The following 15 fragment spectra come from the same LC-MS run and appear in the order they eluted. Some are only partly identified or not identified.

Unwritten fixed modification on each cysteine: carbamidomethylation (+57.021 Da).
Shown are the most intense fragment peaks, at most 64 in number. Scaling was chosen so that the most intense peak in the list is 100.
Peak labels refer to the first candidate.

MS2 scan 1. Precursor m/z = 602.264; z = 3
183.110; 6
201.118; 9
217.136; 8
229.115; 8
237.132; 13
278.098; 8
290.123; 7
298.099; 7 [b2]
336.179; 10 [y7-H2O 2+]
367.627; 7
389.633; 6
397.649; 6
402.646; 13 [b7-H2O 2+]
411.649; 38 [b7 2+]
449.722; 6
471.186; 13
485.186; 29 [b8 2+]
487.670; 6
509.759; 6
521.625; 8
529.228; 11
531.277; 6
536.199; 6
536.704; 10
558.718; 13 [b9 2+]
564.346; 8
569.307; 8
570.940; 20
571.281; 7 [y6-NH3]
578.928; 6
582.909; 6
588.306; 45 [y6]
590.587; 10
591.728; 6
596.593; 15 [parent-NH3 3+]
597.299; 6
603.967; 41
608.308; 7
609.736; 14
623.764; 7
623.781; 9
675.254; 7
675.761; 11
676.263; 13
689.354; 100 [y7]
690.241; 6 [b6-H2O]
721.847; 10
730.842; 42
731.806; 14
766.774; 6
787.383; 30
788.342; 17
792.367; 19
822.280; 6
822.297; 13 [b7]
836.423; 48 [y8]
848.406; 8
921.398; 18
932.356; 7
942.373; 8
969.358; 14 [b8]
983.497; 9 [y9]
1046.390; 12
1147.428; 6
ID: HCHDGTNFFTGEAGVR, probability 0.90
Chemical formula: C76H109N25O25S
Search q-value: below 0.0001

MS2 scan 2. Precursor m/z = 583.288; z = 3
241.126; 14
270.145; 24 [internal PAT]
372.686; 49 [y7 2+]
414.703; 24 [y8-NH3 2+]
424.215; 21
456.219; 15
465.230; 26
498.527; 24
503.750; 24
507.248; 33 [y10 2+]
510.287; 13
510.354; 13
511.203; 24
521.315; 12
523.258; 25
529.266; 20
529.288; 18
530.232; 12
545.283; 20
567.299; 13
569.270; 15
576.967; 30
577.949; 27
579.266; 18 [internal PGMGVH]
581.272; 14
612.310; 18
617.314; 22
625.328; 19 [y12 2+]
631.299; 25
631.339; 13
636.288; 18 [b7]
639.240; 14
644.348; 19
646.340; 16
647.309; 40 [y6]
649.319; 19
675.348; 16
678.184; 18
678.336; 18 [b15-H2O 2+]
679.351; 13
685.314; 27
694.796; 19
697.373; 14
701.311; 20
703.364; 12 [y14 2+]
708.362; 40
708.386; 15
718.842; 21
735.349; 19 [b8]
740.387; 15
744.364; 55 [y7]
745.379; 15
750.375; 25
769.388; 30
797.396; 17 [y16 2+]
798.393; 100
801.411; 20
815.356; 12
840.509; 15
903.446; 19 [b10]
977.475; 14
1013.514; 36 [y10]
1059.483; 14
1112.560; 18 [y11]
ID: GPGMGVHVPATPQGSPMK, probability 0.90
Chemical formula: C75H122N22O22S2
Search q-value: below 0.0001

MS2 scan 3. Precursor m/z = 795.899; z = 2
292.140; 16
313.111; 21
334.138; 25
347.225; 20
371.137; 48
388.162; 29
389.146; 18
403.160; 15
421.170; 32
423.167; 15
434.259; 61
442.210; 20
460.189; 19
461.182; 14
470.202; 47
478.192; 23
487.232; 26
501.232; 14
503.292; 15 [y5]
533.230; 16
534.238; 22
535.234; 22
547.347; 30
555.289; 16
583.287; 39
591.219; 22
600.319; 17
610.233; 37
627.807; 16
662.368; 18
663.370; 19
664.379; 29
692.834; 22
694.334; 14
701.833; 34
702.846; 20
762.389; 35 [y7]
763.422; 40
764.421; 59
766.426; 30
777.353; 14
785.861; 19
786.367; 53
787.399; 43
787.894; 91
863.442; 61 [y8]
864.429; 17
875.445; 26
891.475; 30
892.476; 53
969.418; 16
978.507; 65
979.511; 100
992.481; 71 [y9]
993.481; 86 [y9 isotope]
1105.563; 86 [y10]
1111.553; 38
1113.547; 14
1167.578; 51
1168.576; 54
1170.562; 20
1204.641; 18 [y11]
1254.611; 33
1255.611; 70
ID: [-17.0265]-QM[+15.9949]QVLETCVATVGR, probability 0.90
Chemical formula: C65H111N19O23S2
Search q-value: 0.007

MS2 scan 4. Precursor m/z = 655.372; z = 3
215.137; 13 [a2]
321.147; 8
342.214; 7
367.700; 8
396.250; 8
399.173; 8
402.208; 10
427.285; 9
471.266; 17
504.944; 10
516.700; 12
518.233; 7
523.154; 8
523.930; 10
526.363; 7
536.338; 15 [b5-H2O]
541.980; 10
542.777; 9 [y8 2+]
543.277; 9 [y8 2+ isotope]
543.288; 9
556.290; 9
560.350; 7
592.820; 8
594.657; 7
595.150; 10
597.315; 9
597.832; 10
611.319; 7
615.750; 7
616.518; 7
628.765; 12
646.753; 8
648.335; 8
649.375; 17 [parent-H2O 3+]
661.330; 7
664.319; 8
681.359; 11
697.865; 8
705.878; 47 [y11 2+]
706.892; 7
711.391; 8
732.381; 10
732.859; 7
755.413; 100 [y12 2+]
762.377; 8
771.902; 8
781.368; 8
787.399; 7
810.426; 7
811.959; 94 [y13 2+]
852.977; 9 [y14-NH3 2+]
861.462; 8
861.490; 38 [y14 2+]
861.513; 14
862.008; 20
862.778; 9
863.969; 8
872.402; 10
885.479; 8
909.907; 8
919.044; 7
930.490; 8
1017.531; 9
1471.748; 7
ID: ELVLVVQVHNRPEYLR, probability 0.90
Chemical formula: C89H146N26O24
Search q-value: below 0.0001

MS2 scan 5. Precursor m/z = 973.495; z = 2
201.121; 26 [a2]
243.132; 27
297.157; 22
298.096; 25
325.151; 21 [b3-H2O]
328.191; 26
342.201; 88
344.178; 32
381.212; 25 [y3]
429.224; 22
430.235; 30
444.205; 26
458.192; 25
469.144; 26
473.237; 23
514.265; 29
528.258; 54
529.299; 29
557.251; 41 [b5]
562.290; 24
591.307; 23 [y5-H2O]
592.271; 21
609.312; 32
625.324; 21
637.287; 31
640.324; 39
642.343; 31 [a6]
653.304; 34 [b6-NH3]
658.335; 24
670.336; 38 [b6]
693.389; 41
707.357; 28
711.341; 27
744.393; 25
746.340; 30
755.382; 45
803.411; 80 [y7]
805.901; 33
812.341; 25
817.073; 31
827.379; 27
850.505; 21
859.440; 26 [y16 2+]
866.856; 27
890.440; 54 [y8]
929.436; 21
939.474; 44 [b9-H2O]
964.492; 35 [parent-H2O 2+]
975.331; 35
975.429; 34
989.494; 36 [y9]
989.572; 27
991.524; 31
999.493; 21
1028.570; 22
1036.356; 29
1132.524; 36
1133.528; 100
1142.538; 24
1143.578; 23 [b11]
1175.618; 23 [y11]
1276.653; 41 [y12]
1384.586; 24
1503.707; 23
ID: VENVDLTSVVSGHLDYAK, probability 0.90
Chemical formula: C85H136N22O30
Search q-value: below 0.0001

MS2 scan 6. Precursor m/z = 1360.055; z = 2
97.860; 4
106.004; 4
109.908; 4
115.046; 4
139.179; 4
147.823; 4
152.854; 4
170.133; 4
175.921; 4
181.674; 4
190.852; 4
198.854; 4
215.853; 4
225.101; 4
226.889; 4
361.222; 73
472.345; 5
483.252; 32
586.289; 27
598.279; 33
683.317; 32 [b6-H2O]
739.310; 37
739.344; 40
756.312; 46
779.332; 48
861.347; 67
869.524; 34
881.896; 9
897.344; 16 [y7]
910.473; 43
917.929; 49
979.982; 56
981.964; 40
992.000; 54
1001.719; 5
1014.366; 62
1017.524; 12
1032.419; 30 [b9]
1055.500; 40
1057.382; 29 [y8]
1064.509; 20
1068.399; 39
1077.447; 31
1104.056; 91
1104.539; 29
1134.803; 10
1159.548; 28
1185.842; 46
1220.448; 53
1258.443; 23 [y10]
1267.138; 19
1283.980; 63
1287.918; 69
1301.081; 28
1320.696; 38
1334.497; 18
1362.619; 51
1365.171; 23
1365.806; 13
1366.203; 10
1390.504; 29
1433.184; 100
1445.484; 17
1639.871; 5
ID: EELESISEDVQAMSNCCQDMTSR, probability 0.60; alternatively something unlisted, probability 0.40

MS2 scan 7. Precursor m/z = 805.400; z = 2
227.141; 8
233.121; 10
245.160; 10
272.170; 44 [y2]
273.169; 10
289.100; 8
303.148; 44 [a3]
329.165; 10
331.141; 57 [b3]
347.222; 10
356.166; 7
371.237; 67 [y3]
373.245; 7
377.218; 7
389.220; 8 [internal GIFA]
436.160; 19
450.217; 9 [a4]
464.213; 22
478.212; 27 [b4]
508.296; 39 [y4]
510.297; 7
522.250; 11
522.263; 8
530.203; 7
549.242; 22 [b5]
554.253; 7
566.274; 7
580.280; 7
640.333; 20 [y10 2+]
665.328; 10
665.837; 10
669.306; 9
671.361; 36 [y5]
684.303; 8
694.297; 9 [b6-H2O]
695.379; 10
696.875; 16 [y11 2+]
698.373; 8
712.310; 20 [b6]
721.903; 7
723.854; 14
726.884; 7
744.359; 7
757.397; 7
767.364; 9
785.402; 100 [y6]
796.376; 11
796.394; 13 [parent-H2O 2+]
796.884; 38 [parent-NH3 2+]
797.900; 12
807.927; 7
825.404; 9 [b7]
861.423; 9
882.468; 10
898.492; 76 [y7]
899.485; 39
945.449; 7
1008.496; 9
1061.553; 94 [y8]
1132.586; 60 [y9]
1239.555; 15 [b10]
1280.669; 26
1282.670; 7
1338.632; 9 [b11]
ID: CGIFAYLNYHVPR, probability 0.99
Chemical formula: C75H108N20O18S
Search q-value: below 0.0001

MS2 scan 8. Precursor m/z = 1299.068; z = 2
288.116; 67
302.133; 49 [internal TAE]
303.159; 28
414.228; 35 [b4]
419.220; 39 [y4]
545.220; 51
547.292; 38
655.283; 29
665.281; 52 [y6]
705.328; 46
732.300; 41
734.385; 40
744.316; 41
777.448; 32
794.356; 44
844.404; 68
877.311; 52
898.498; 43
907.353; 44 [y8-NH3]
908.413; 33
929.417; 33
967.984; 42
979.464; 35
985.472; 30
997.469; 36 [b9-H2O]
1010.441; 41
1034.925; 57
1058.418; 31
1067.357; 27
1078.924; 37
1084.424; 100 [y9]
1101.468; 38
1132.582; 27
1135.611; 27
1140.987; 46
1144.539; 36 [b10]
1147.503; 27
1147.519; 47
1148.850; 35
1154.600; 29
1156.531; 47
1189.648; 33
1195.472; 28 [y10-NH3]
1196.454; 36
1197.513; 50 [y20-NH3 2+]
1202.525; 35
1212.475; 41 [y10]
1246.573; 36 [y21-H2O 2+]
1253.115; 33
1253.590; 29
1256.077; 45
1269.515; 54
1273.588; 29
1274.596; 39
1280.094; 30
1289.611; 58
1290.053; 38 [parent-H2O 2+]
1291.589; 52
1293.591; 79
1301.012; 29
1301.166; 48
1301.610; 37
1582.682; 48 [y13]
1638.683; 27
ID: SVNLDQWTAEQIQCMQDMGNTK, probability 0.90
Chemical formula: C106H169N31O39S3
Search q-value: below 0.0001

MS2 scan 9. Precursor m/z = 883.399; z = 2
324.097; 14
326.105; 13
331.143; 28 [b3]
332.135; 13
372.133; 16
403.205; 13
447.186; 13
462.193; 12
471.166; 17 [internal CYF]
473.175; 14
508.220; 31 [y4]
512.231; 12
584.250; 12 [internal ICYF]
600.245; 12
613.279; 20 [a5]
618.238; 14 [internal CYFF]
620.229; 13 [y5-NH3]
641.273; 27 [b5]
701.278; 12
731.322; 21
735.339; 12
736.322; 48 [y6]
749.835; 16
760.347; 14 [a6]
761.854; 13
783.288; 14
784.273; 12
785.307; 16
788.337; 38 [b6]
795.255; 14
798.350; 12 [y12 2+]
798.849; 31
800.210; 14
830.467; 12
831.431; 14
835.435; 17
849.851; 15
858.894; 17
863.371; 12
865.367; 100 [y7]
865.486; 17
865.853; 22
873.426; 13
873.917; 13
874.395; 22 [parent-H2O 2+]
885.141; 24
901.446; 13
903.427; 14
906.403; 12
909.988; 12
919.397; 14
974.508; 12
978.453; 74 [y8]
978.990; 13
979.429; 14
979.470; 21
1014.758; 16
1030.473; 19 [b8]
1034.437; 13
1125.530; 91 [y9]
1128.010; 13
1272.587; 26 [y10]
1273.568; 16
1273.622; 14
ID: GICYFFIEVECSNK, probability 0.99
Chemical formula: C79H116N18O24S2
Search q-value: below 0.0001

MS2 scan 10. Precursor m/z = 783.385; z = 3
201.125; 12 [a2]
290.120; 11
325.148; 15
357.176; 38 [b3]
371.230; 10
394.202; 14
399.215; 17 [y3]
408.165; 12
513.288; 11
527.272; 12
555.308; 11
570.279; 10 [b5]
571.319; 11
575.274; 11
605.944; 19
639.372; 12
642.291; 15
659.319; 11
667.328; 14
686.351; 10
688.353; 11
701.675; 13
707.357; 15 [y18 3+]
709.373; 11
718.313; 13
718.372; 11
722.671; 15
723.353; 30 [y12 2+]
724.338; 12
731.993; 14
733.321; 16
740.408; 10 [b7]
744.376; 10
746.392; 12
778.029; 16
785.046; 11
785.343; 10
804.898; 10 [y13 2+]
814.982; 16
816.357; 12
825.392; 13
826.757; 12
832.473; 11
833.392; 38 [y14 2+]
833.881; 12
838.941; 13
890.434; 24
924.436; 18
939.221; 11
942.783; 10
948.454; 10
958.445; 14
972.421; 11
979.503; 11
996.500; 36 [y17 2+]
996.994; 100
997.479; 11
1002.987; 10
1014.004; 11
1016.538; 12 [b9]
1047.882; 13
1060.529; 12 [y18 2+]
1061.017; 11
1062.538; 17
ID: DIQVNLGYLCQACTSLLHSR, probability 0.90
Chemical formula: C99H162N30O32S2
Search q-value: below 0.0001

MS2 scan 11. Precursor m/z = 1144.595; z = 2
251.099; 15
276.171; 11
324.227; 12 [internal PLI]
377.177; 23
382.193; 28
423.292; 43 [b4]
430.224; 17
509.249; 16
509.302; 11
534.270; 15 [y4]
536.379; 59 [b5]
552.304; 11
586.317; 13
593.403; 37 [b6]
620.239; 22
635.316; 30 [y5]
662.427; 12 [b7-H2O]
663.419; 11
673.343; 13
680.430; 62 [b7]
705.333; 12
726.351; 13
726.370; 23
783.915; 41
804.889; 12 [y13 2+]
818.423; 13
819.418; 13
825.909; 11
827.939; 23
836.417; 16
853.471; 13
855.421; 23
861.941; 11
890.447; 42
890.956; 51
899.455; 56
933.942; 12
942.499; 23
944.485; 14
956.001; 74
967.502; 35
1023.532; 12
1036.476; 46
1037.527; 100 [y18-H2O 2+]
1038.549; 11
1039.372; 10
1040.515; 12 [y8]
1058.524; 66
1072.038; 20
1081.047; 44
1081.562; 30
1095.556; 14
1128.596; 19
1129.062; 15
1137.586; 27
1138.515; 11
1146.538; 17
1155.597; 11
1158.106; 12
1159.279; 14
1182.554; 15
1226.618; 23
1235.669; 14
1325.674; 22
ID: VPLILGSPEDVQEYLTCVQK, probability 0.90
Chemical formula: C102H166N24O33S
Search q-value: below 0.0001

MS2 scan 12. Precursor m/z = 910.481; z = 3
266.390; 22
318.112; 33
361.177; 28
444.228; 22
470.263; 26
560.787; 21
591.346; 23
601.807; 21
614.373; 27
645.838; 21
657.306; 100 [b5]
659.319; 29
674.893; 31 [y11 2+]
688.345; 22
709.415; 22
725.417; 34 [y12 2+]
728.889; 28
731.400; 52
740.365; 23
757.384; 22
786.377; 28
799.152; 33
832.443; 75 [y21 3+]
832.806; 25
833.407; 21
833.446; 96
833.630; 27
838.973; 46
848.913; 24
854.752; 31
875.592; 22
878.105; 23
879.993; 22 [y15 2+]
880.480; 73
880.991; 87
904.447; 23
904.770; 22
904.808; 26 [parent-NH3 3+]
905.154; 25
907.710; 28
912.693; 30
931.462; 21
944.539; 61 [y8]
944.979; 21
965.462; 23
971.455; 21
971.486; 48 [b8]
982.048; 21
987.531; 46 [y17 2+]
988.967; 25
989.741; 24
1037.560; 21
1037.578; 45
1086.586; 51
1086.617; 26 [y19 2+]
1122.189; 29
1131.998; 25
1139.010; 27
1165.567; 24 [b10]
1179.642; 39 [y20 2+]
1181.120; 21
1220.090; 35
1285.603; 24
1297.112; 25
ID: YAHWVVSQPPDTYLKPLMTELLK, probability 0.90
Chemical formula: C129H197N29O34S
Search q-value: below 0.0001

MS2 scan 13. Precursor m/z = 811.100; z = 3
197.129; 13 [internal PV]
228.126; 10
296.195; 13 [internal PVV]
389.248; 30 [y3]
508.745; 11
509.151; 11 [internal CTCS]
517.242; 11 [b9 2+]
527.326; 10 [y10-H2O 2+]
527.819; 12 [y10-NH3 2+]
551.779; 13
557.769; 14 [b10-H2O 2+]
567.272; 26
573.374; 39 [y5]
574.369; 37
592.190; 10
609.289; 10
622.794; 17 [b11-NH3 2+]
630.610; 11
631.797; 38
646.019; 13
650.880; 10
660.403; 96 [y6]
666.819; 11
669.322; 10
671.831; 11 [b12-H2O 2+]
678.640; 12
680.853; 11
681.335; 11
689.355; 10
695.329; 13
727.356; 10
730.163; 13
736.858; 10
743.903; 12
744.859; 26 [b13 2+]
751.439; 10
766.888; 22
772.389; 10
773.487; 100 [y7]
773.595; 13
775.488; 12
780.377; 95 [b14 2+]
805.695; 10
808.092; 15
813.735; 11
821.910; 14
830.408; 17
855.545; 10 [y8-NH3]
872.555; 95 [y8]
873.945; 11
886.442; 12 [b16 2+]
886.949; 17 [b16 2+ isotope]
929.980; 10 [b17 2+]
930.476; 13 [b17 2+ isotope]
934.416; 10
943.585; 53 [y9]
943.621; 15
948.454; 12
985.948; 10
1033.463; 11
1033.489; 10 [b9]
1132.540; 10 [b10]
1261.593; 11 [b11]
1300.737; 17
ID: KPVVCTCSTVEVQAVLSALLTR, probability 0.90
Chemical formula: C104H183N29O33S2
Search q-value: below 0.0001

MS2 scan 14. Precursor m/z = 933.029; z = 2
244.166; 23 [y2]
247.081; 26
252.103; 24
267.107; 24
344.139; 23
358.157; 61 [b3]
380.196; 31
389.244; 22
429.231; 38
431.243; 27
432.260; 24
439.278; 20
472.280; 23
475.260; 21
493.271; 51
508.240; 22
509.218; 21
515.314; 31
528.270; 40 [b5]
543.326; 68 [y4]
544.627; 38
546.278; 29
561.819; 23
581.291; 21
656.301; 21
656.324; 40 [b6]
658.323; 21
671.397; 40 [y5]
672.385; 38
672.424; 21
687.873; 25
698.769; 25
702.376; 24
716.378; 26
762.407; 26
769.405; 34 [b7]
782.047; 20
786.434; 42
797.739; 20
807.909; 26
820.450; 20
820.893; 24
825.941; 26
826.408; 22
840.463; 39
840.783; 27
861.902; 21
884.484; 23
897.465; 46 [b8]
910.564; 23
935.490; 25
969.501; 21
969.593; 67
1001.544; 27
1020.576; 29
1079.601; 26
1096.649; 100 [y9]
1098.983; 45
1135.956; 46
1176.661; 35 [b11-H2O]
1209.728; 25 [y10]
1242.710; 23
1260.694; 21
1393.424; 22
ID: LEDVAQLQALLQIWPK, probability 0.99
Chemical formula: C87H141N21O24
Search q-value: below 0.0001

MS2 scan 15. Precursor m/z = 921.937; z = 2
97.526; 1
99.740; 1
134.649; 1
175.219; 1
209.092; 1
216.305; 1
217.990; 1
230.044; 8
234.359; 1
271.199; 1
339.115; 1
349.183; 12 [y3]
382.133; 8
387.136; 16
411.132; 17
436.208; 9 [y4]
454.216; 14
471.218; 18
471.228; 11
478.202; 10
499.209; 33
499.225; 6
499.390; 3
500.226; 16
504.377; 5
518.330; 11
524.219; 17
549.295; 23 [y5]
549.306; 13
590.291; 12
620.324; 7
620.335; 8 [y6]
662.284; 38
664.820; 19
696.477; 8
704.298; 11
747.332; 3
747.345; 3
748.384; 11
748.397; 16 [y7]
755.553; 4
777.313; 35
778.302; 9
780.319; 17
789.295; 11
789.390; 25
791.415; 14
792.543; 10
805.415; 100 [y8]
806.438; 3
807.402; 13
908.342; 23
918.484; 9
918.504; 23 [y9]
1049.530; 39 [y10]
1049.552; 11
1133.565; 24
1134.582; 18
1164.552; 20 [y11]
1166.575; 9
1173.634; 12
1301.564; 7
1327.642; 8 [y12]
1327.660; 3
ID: CLEIYDMIGQAISSSR, probability 0.99
Chemical formula: C77H127N21O27S2
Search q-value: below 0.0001

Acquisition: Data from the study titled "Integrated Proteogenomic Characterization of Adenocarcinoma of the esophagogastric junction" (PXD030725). Sample from Homo sapiens. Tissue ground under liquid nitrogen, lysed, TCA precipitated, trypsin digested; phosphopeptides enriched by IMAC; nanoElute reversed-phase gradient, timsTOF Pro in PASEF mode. Sample details: material: esophagogastric junction tissue. Proteins were proteolysed with trypsin.